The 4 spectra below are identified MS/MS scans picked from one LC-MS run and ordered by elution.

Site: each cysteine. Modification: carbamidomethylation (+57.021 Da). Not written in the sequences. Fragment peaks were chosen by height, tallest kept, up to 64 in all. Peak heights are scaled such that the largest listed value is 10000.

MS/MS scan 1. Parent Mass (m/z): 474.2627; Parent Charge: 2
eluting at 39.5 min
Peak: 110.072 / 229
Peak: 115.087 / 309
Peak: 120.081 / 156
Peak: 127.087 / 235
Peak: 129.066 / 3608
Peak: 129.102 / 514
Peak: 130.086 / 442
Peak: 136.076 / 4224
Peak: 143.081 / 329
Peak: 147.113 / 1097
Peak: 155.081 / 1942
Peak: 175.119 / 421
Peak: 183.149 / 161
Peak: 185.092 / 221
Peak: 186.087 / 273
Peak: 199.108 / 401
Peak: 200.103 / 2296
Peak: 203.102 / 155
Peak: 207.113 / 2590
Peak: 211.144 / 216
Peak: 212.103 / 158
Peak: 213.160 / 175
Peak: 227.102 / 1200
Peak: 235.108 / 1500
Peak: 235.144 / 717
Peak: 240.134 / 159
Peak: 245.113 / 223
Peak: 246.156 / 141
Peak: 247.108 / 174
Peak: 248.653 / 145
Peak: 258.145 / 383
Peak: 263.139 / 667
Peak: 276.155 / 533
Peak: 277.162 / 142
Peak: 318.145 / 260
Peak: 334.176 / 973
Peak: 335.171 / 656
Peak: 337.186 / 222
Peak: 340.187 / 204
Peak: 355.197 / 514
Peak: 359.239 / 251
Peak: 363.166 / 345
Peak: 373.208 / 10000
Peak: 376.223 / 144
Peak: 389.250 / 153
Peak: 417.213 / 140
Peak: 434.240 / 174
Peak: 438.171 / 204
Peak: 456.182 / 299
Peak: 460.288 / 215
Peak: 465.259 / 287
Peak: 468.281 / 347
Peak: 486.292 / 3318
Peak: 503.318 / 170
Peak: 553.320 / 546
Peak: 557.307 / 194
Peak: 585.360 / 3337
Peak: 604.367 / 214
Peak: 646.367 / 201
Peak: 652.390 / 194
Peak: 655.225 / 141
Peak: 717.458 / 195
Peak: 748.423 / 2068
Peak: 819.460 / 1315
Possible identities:
#1 GAAYVLPEK (very high)
Modified residues: none; Matched intensity: 84%; Taxon: Phaffia rhodozyma; Observed mass: 946.511 Da
Fragment assignments:
Peak: 110.072 / 229 [unassigned]
Peak: 115.087 / 309 [AA-CO internal]
Peak: 120.081 / 156 [unassigned]
Peak: 127.087 / 235 [unassigned]
Peak: 129.066 / 3608 [b2]
Peak: 129.102 / 514 [y1-H2O]
Peak: 130.086 / 442 [y1-NH3]
Peak: 136.076 / 4224 [Imm-Y]
Peak: 143.081 / 329 [AA internal]
Peak: 147.113 / 1097 [y1]
Peak: 155.081 / 1942 [unassigned]
Peak: 175.119 / 421 [unassigned]
Peak: 183.149 / 161 [LP-CO internal]
Peak: 185.092 / 221 [unassigned]
Peak: 186.087 / 273 [unassigned]
Peak: 199.108 / 401 [PE-CO internal]
Peak: 200.103 / 2296 [b3]
Peak: 203.102 / 155 [unassigned]
Peak: 207.113 / 2590 [AY-CO internal]
Peak: 211.144 / 216 [LP internal]
Peak: 212.103 / 158 [unassigned]
Peak: 213.160 / 175 [VL internal]
Peak: 227.102 / 1200 [PE internal]
Peak: 235.108 / 1500 [AY internal]
Peak: 235.144 / 717 [YV-CO internal]
Peak: 240.134 / 159 [unassigned]
Peak: 245.113 / 223 [unassigned]
Peak: 246.156 / 141 [unassigned]
Peak: 247.108 / 174 [unassigned]
Peak: 248.653 / 145 [unassigned]
Peak: 258.145 / 383 [y2-H2O]
Peak: 263.139 / 667 [YV internal]
Peak: 276.155 / 533 [y2]
Peak: 277.162 / 142 [unassigned]
Peak: 318.145 / 260 [unassigned]
Peak: 334.176 / 973 [AYV internal]
Peak: 335.171 / 656 [a4]
Peak: 337.186 / 222 [unassigned]
Peak: 340.187 / 204 [LPE internal]
Peak: 355.197 / 514 [y3-H2O]
Peak: 359.239 / 251 [unassigned]
Peak: 363.166 / 345 [b4]
Peak: 373.208 / 10000 [y3]
Peak: 376.223 / 144 [YVL internal]
Peak: 389.250 / 153 [unassigned]
Peak: 417.213 / 140 [unassigned]
Peak: 434.240 / 174 [unassigned]
Peak: 438.171 / 204 [unassigned]
Peak: 456.182 / 299 [unassigned]
Peak: 460.288 / 215 [unassigned]
Peak: 465.259 / 287 [parent-H2O++]
Peak: 468.281 / 347 [y4-H2O]
Peak: 486.292 / 3318 [y4]
Peak: 503.318 / 170 [unassigned]
Peak: 553.320 / 546 [unassigned]
Peak: 557.307 / 194 [b6-H2O]
Peak: 585.360 / 3337 [y5]
Peak: 604.367 / 214 [unassigned]
Peak: 646.367 / 201 [unassigned]
Peak: 652.390 / 194 [unassigned]
Peak: 655.225 / 141 [unassigned]
Peak: 717.458 / 195 [unassigned]
Peak: 748.423 / 2068 [y6]
Peak: 819.460 / 1315 [y7]

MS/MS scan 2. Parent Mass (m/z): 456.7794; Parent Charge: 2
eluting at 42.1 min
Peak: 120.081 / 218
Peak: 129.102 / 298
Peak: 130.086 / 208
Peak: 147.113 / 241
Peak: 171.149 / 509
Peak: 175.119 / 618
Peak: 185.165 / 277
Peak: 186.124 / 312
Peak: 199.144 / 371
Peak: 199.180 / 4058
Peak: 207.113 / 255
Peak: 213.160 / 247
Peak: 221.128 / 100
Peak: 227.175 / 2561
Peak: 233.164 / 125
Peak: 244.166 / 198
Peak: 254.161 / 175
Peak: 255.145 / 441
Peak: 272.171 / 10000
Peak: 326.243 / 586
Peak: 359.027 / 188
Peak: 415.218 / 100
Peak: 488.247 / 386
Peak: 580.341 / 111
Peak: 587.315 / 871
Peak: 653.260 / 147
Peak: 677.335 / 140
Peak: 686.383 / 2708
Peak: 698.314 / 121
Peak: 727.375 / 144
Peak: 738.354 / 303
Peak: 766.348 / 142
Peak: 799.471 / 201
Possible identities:
#1 IIVVTDPR (very high)
Modified residues: none; Matched intensity: 88%; Taxon: Phaffia rhodozyma; Observed mass: 911.544 Da
Fragment assignments:
Peak: 120.081 / 218 [unassigned]
Peak: 129.102 / 298 [unassigned]
Peak: 130.086 / 208 [unassigned]
Peak: 147.113 / 241 [unassigned]
Peak: 171.149 / 509 [VV-CO internal]
Peak: 175.119 / 618 [y1]
Peak: 185.165 / 277 [IV-CO internal]
Peak: 186.124 / 312 [unassigned]
Peak: 199.144 / 371 [VV internal]
Peak: 199.180 / 4058 [a2]
Peak: 207.113 / 255 [unassigned]
Peak: 213.160 / 247 [IV internal]
Peak: 221.128 / 100 [unassigned]
Peak: 227.175 / 2561 [b2]
Peak: 233.164 / 125 [unassigned]
Peak: 244.166 / 198 [unassigned]
Peak: 254.161 / 175 [y2-H2O]
Peak: 255.145 / 441 [y2-NH3]
Peak: 272.171 / 10000 [y2]
Peak: 326.243 / 586 [b3]
Peak: 359.027 / 188 [unassigned]
Peak: 415.218 / 100 [VVTD internal]
Peak: 488.247 / 386 [y4]
Peak: 580.341 / 111 [unassigned]
Peak: 587.315 / 871 [y5]
Peak: 653.260 / 147 [unassigned]
Peak: 677.335 / 140 [unassigned]
Peak: 686.383 / 2708 [y6]
Peak: 698.314 / 121 [unassigned]
Peak: 727.375 / 144 [unassigned]
Peak: 738.354 / 303 [unassigned]
Peak: 766.348 / 142 [unassigned]
Peak: 799.471 / 201 [y7]

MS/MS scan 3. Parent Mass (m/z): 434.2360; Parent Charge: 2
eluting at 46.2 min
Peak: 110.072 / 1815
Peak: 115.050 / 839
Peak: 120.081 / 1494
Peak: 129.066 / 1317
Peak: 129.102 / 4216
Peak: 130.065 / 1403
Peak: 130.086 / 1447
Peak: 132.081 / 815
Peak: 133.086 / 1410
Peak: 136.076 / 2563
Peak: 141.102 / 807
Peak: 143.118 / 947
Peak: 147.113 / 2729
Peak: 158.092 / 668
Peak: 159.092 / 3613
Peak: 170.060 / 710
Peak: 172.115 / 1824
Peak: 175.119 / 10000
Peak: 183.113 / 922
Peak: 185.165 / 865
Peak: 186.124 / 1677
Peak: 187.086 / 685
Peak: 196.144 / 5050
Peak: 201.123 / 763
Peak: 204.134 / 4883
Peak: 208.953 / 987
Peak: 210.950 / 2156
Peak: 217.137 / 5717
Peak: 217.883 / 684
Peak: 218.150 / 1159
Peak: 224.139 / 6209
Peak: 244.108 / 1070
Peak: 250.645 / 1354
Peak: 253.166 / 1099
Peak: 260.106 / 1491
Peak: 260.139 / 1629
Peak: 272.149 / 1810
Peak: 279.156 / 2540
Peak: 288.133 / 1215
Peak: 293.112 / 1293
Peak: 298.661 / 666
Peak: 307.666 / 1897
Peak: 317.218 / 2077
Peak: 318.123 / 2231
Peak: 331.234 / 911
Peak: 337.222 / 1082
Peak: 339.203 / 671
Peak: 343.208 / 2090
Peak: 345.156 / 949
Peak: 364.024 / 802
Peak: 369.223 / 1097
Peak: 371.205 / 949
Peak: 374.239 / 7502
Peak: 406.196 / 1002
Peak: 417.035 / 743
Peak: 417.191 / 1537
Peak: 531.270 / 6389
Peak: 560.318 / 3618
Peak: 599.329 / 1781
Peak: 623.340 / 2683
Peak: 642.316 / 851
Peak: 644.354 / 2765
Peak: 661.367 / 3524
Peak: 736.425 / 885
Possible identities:
#1 MIYEIAK (high)
Modified residues: none; Matched intensity: 17%; Taxon: Phaffia rhodozyma; Observed mass: 866.457 Da
Fragment assignments:
Peak: 110.072 / 1815 [unassigned]
Peak: 115.050 / 839 [unassigned]
Peak: 120.081 / 1494 [unassigned]
Peak: 129.066 / 1317 [unassigned]
Peak: 129.102 / 4216 [y1-H2O]
Peak: 130.065 / 1403 [unassigned]
Peak: 130.086 / 1447 [y1-NH3]
Peak: 132.081 / 815 [unassigned]
Peak: 133.086 / 1410 [unassigned]
Peak: 136.076 / 2563 [Imm-Y]
Peak: 141.102 / 807 [unassigned]
Peak: 143.118 / 947 [unassigned]
Peak: 147.113 / 2729 [y1]
Peak: 158.092 / 668 [unassigned]
Peak: 159.092 / 3613 [unassigned]
Peak: 170.060 / 710 [unassigned]
Peak: 172.115 / 1824 [unassigned]
Peak: 175.119 / 10000 [unassigned]
Peak: 183.113 / 922 [unassigned]
Peak: 185.165 / 865 [unassigned]
Peak: 186.124 / 1677 [unassigned]
Peak: 187.086 / 685 [unassigned]
Peak: 196.144 / 5050 [unassigned]
Peak: 201.123 / 763 [y2-NH3]
Peak: 204.134 / 4883 [unassigned]
Peak: 208.953 / 987 [unassigned]
Peak: 210.950 / 2156 [unassigned]
Peak: 217.137 / 5717 [a2]
Peak: 217.883 / 684 [unassigned]
Peak: 218.150 / 1159 [y2]
Peak: 224.139 / 6209 [unassigned]
Peak: 244.108 / 1070 [unassigned]
Peak: 250.645 / 1354 [unassigned]
Peak: 253.166 / 1099 [unassigned]
Peak: 260.106 / 1491 [unassigned]
Peak: 260.139 / 1629 [unassigned]
Peak: 272.149 / 1810 [unassigned]
Peak: 279.156 / 2540 [unassigned]
Peak: 288.133 / 1215 [unassigned]
Peak: 293.112 / 1293 [unassigned]
Peak: 298.661 / 666 [unassigned]
Peak: 307.666 / 1897 [unassigned]
Peak: 317.218 / 2077 [unassigned]
Peak: 318.123 / 2231 [unassigned]
Peak: 331.234 / 911 [y3]
Peak: 337.222 / 1082 [unassigned]
Peak: 339.203 / 671 [unassigned]
Peak: 343.208 / 2090 [unassigned]
Peak: 345.156 / 949 [unassigned]
Peak: 364.024 / 802 [unassigned]
Peak: 369.223 / 1097 [unassigned]
Peak: 371.205 / 949 [unassigned]
Peak: 374.239 / 7502 [unassigned]
Peak: 406.196 / 1002 [unassigned]
Peak: 417.035 / 743 [unassigned]
Peak: 417.191 / 1537 [unassigned]
Peak: 531.270 / 6389 [unassigned]
Peak: 560.318 / 3618 [unassigned]
Peak: 599.329 / 1781 [unassigned]
Peak: 623.340 / 2683 [y5]
Peak: 642.316 / 851 [unassigned]
Peak: 644.354 / 2765 [unassigned]
Peak: 661.367 / 3524 [unassigned]
Peak: 736.425 / 885 [y6]

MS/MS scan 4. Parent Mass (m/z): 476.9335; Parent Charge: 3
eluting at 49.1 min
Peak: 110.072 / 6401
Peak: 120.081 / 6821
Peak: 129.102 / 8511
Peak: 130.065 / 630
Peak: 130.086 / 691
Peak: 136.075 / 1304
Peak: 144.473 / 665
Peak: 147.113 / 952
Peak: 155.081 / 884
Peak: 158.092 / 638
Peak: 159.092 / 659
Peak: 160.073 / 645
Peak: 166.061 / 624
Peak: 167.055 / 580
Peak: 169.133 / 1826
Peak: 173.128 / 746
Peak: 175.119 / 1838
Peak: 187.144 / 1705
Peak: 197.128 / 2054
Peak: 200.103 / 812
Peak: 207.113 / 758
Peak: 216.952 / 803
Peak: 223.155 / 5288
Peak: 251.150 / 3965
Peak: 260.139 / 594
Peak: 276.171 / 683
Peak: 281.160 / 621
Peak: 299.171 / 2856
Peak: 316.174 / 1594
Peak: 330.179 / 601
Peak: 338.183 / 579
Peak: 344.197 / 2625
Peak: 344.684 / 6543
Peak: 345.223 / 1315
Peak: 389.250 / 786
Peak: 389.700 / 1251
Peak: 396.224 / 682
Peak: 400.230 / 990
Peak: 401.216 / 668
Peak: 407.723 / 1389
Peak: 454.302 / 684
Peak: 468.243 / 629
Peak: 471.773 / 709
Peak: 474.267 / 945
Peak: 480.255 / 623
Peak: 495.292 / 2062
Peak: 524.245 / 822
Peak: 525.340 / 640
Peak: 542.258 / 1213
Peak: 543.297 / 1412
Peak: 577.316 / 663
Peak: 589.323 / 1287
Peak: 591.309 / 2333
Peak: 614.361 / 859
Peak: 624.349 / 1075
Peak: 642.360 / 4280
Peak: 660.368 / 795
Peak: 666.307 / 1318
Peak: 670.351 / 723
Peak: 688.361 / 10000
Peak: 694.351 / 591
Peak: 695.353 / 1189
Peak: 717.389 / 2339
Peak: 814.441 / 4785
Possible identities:
#1 QAVPVFVPDSK[+114.0429]K (very high)
Modified residues: a diglycine remnant of ubiquitin on K11; Matched intensity: 47%; Taxon: Phaffia rhodozyma; Observed mass: 1427.779 Da
Fragment assignments:
Peak: 110.072 / 6401 [unassigned]
Peak: 120.081 / 6821 [Imm-F]
Peak: 129.102 / 8511 [y1-H2O]
Peak: 130.065 / 630 [unassigned]
Peak: 130.086 / 691 [y1-NH3]
Peak: 136.075 / 1304 [unassigned]
Peak: 144.473 / 665 [unassigned]
Peak: 147.113 / 952 [y1]
Peak: 155.081 / 884 [unassigned]
Peak: 158.092 / 638 [unassigned]
Peak: 159.092 / 659 [unassigned]
Peak: 160.073 / 645 [unassigned]
Peak: 166.061 / 624 [unassigned]
Peak: 167.055 / 580 [unassigned]
Peak: 169.133 / 1826 [unassigned]
Peak: 173.128 / 746 [unassigned]
Peak: 175.119 / 1838 [unassigned]
Peak: 187.144 / 1705 [unassigned]
Peak: 197.128 / 2054 [unassigned]
Peak: 200.103 / 812 [b2]
Peak: 207.113 / 758 [unassigned]
Peak: 216.952 / 803 [unassigned]
Peak: 223.155 / 5288 [unassigned]
Peak: 251.150 / 3965 [unassigned]
Peak: 260.139 / 594 [unassigned]
Peak: 276.171 / 683 [unassigned]
Peak: 281.160 / 621 [b3-H2O]
Peak: 299.171 / 2856 [b3]
Peak: 316.174 / 1594 [unassigned]
Peak: 330.179 / 601 [unassigned]
Peak: 338.183 / 579 [unassigned]
Peak: 344.197 / 2625 [PVF internal]
Peak: 344.684 / 6543 [y5++]
Peak: 345.223 / 1315 [unassigned]
Peak: 389.250 / 786 [y2]
Peak: 389.700 / 1251 [unassigned]
Peak: 396.224 / 682 [b4]
Peak: 400.230 / 990 [unassigned]
Peak: 401.216 / 668 [unassigned]
Peak: 407.723 / 1389 [unassigned]
Peak: 454.302 / 684 [unassigned]
Peak: 468.243 / 629 [unassigned]
Peak: 471.773 / 709 [unassigned]
Peak: 474.267 / 945 [unassigned]
Peak: 480.255 / 623 [unassigned]
Peak: 495.292 / 2062 [b5]
Peak: 524.245 / 822 [unassigned]
Peak: 525.340 / 640 [unassigned]
Peak: 542.258 / 1213 [PDSK[+114.0429] internal]
Peak: 543.297 / 1412 [unassigned]
Peak: 577.316 / 663 [unassigned]
Peak: 589.323 / 1287 [unassigned]
Peak: 591.309 / 2333 [y4]
Peak: 614.361 / 859 [a6]
Peak: 624.349 / 1075 [b6-H2O]
Peak: 642.360 / 4280 [b6]
Peak: 660.368 / 795 [unassigned]
Peak: 666.307 / 1318 [unassigned]
Peak: 670.351 / 723 [y5-H2O]
Peak: 688.361 / 10000 [y5]
Peak: 694.351 / 591 [unassigned]
Peak: 695.353 / 1189 [unassigned]
Peak: 717.389 / 2339 [unassigned]
Peak: 814.441 / 4785 [unassigned]

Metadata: The sample originates from Phaffia rhodozyma. Proteins were extracted from 12 h cultures in urea buffer, alkylated with iodoacetamide, digested with trypsin and desalted on C18. K-ε-GG peptides were enriched by antibody. Analysis used nanoLC C18 on a Q Exactive HF-X in positive mode, DDA top20 with HCD. The sample: strain: CBS 6938; material: cells; time: 12 h culture; extract: K-ε-GG ubiquitin remnant peptide enrichment. Enzymatic digestion was performed using trypsin. Spectra were acquired by HCD fragmentation; the instrument was Q Exactive HF-X.